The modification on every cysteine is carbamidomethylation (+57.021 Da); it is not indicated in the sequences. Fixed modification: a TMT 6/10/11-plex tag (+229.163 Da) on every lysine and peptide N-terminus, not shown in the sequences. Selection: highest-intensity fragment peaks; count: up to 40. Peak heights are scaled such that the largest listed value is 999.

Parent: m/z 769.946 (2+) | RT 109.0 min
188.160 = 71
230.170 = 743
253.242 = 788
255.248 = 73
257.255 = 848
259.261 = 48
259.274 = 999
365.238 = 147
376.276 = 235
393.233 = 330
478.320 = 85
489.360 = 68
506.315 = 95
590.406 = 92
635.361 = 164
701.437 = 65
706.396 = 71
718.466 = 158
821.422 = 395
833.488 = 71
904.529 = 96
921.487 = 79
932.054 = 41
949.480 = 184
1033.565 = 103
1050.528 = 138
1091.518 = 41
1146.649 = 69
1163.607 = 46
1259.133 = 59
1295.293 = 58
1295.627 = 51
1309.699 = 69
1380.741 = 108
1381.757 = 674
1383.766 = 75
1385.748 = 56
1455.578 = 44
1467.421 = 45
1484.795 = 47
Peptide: YIEADQTLK [confident]
Calculated monoisotopic mass: 1537.8758 Da | Share of listed intensity explained: 45% | Bond coverage: 8 of 8 | Protein: Uncharacterized protein (MGAL_10B071818, A0A8B6D982) | Protein's organism: Mytilus galloprovincialis | Measured neutral mass: 1537.877 Da | Order taken from the database: none
Assigned peaks:
* 376.276 = y1 +K
* 489.360 = y2 +L
* 590.406 = y3 +T
* 718.466 = y4 +Q
* 833.488 = y5 +D
* 904.529 = y6 +A
* 1033.565 = y7 +E
* 1146.649 = y8 +I
* 393.233 = b1 +Y
* 506.315 = b2 +I
* 635.361 = b3 +E
* 706.396 = b4 +A
* 821.422 = b5 +D
* 949.480 = b6 +Q
* 1050.528 = b7 +T
* 1163.607 = b8 +L
* 701.437 = y4-NH3
* 365.238 = a1
* 478.320 = a2
* 921.487 = a6
* 230.170 = whole tag

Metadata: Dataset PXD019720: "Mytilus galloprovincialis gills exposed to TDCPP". Biological source: Mytilus galloprovincialis. Sample details: run type: fraction series; material: gills; mixed conditions: control, solvent control (acetone) and TDCPP 10 µg/L at 7 and 28 days; extract: high pH reversed-phase peptide fraction; fraction: fraction 4. Digestion: trypsin. Instrument | LTQ Orbitrap Elite.